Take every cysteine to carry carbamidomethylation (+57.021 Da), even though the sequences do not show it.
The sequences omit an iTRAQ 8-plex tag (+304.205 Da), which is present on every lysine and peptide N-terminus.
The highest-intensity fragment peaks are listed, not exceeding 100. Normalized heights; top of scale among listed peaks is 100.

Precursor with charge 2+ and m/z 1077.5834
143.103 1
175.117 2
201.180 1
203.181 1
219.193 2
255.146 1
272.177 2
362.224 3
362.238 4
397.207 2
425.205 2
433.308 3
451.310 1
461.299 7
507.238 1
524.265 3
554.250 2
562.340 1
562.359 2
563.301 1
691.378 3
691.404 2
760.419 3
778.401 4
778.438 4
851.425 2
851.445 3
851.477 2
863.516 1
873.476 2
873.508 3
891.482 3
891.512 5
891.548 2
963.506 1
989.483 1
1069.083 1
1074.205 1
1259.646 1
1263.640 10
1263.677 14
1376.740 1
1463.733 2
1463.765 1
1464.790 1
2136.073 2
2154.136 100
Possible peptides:
* GVTESIPANSFLAYQPR (99%)
Elemental formula: C90[13C]7H152N25[15N]O29; Calculated mass: 2153.1424 Da; Precursor mass error: +4.6 ppm; Share of listed intensity explained: 25%; Bond coverage: 9 of 16; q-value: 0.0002; Neutral mass: 2153.152 Da; Order not fixed by the main ion series: P7-A13, Y14-Q15
Ions assigned:
| m/z | ion |
|---|---|
| 175.12 | y1 |
| 272.18 | y2 |
| 563.30 | y4 |
| 1263.64 | y11 |
| 1376.74 | y12 |
| 1463.77 | y13 |
| 362.24 | b1 |
| 461.30 | b2 |
| 562.36 | b3 |
| 691.40 | b4 |
| 778.44 | b5 |
| 891.51 | b6 |
| 255.15 | y2-NH3 |
| 963.51 | y8-H2O |
| 760.42 | b5-H2O |
| 873.51 | b6-H2O |
| 433.31 | a2 |
| 863.52 | a6 |
| 1069.08 | prec-NH3++ |

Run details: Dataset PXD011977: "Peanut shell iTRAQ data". The biological source of the sample is Arachis hypogaea. Conditions of this sample: run type: fraction series; material: shell; extract: high-pH reversed-phase peptide fraction; itraq channels: mixed treatment conditions. enzyme=trypsin. The instrument used was TripleTOF 5600.